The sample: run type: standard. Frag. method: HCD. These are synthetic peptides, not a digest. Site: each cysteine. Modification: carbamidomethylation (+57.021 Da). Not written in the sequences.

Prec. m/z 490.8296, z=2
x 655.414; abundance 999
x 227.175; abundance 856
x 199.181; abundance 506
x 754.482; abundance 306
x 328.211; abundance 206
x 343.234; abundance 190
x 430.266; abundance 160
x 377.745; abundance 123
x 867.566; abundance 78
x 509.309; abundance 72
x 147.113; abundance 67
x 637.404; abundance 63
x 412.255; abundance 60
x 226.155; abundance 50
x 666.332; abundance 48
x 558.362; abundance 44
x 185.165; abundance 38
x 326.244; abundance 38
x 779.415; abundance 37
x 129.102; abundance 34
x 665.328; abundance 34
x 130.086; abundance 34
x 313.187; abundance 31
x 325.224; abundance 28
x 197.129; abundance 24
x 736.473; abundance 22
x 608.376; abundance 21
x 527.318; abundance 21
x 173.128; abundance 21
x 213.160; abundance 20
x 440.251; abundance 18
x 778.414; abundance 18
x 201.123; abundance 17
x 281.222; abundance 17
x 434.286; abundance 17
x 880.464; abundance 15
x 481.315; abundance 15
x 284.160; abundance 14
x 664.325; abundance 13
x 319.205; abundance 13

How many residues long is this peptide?
Length: 9 residues.

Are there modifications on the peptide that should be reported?
No modifications to list.

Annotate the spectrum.
y1 +K = 147.113 | y3 +PV = 343.234 | y4 +S = 430.266 | y5 +K = 558.362 | y6 +P = 655.414 | y6^2 = 328.211 | y7 +V = 754.482 | y7^2 = 377.745 | y8 +L = 867.566 | y8^2 = 434.286 | b2 +IL = 227.175 | b3 +V = 326.244 | y1-H2O = 129.102 | y1-NH3 = 130.086 | y3-H2O = 325.224 | y4-H2O = 412.255 | y6-H2O = 637.404 | y6-H2O^2 = 319.205 | y7-H2O = 736.473 | a2 = 199.181 | LV-CO internal = 185.165 | VP internal = 197.129 | LV internal = 213.160 | PK internal = 226.155 | SPV internal = 284.160 | PKS internal = 313.187 | PKSPV internal = 509.309

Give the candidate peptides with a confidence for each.
ILVPKSPVK
Est. probability: 99%

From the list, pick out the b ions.
b2 and b3.

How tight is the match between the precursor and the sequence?
Referenced to the computed m/z of 490.8288, the error is +1.7 ppm.